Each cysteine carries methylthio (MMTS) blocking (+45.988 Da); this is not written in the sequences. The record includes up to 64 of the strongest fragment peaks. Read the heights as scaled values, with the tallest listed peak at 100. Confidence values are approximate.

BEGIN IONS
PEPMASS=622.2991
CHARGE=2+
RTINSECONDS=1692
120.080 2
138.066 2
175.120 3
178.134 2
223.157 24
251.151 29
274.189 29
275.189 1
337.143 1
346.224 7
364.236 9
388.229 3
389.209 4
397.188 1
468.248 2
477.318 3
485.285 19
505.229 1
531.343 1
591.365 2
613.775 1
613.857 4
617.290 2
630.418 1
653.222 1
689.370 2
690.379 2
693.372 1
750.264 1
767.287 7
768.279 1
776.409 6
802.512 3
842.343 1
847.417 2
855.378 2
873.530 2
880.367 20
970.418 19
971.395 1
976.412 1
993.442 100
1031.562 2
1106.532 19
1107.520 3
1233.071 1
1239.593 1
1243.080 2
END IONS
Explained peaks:
ion	m/z
y1 +R	175.120
y2 +V	274.189
y3 +D	389.209
y5 +CD	653.222
y6 +N	767.287
y7 +I	880.367
y8 +I	993.442
y9 +I	1106.532
b2 +HI	251.151
b3 +I	364.236
b4 +I	477.318
b5 +N	591.365
b7 +CD	855.378
b8 +D	970.418
y6-NH3	750.264
y8-NH3	976.412
b3-H2O	346.224
a2	223.157
prec-NH3++	613.775
y2 M+1	275.189
y6 M+1	768.279
y9 M+1	1107.520
Match: HIIINCDDVR
Estimated probability: 99%
Close rivals: none found
Modified residues: only the fixed ones
Calculated mass: 1242.5849 Da
Error: -1.0 ppm
Explained intensity: 81%
Bond coverage: 8 of 9
Order taken from the database: C6-D7

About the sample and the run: This one is from Trypanosoma brucei. Recorded for this sample: genotype: PIH1D1 RNAi knockdown. Protease for the digest: trypsin. Mass spectrometer used: TripleTOF 5600.